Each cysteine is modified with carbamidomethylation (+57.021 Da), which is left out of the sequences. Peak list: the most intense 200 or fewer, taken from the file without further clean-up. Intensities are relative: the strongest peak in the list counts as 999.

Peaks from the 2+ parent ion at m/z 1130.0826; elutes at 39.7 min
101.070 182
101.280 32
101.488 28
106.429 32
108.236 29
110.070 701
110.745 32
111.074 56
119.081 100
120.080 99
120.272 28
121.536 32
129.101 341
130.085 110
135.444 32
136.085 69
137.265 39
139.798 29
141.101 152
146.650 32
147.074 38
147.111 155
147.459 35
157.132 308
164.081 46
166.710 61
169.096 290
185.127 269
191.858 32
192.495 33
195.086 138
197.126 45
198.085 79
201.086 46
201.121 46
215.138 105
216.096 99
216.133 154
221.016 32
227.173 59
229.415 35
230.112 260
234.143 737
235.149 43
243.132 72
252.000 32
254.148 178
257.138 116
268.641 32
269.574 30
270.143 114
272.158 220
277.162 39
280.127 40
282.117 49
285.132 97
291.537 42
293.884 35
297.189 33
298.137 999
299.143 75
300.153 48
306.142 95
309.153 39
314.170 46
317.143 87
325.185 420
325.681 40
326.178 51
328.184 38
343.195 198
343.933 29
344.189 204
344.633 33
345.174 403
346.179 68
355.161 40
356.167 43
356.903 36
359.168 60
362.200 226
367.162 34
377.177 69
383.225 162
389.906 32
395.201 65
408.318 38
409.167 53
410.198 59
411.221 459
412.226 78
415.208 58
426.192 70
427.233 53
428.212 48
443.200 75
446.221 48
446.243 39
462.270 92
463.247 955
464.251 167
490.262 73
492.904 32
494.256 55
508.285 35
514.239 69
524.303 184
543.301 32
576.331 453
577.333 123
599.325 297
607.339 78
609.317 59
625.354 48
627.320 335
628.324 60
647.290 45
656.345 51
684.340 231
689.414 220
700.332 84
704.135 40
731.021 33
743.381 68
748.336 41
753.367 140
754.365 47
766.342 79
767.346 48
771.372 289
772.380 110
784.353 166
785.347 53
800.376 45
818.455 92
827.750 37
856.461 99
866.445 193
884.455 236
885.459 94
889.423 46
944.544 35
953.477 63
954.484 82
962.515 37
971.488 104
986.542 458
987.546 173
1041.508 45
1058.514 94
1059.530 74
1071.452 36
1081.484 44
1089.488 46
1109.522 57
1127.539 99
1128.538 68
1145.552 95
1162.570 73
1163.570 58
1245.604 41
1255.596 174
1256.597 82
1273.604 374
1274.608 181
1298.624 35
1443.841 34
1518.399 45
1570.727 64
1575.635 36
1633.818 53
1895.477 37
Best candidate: AISAFHGSLSSSQPAEIITQSK
Confidence: confident, 99%
Mods: none | Backbone bonds with an ion: 19 of 21 | Taxon: Homo sapiens | Precursor neutral mass: 2258.151 Da | Order taken from the database: A1-I2, P14-A15
Annotation:
m/z 147.11: y1
m/z 234.14: y2
m/z 362.20: y3
m/z 463.25: y4
m/z 576.33: y5
m/z 689.41: y6
m/z 818.46: y7
m/z 986.54: y9
m/z 185.13: b2
m/z 272.16: b3
m/z 343.20: b4
m/z 490.26: b5
m/z 627.32: b6
m/z 684.34: b7
m/z 771.37: b8
m/z 884.46: b9
m/z 971.49: b10
m/z 1058.51: b11
m/z 1145.55: b12
m/z 1273.60: b13
m/z 1570.73: b16
m/z 129.10: y1-H2O
m/z 130.09: y1-NH3
m/z 216.13: y2-H2O
m/z 344.19: y3-H2O
m/z 345.17: y3-NH3
m/z 446.22: y4-NH3
m/z 254.15: b3-H2O
m/z 325.19: b4-H2O
m/z 753.37: b8-H2O
m/z 866.45: b9-H2O
m/z 953.48: b10-H2O
m/z 1127.54: b12-H2O
m/z 1255.60: b13-H2O
m/z 157.13: a2
m/z 462.27: a5
m/z 599.33: a6
m/z 656.35: a7
m/z 743.38: a8
m/z 856.46: a9
m/z 1245.60: a13
m/z 141.10: internal PA-CO
m/z 169.10: internal PA
m/z 195.09: internal HG
m/z 197.13: internal IT-H2O
m/z 198.09: internal SQ-H2O
m/z 201.09: internal AE
m/z 201.12: internal IS
m/z 215.14: internal IT
m/z 216.10: internal SQ
m/z 227.17: internal II
m/z 230.11: internal TQ
m/z 243.13: internal EI
m/z 257.14: internal FH-CO
m/z 280.13: internal PAE-H2O
m/z 282.12: internal HGS
m/z 285.13: internal FH
m/z 298.14: internal PAE
m/z 306.14: internal SAF
m/z 314.17: internal AEI
m/z 317.14: internal TQS
m/z 356.17: internal AFH
m/z 395.20: internal HGSL
m/z 411.22: internal PAEI
m/z 426.19: internal QPAE
m/z 443.20: internal SAFH
m/z 524.30: internal PAEII
m/z 625.35: internal PAEIIT
m/z 101.07: Q immonium
m/z 110.07: H immonium
m/z 120.08: F immonium
m/z 111.07: H immonium 13C
m/z 235.15: y2 13C
m/z 299.14: internal PAE 13C
m/z 346.18: y3-NH3 13C
m/z 412.23: internal PAEI 13C
m/z 464.25: y4 13C
m/z 577.33: y5 13C
m/z 628.32: b6 13C
m/z 754.37: b8-H2O 13C
m/z 772.38: b8 13C
m/z 885.46: b9 13C
m/z 987.55: y9 13C
m/z 1128.54: b12-H2O 13C
m/z 1256.60: b13-H2O 13C
m/z 1274.61: b13 13C

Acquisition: The sample originates from Homo sapiens. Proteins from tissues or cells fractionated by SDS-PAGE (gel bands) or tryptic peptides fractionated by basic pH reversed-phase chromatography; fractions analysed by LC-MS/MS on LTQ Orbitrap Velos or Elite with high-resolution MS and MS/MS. Sample details: clinical group: histologically normal; time: adult; material: platelets; extract: basic reversed-phase peptide fractionation; method: basic reversed-phase fractionation, LTQ Orbitrap Velos; fraction: 18. Proteins were digested with trypsin. Fragmentation = HCD.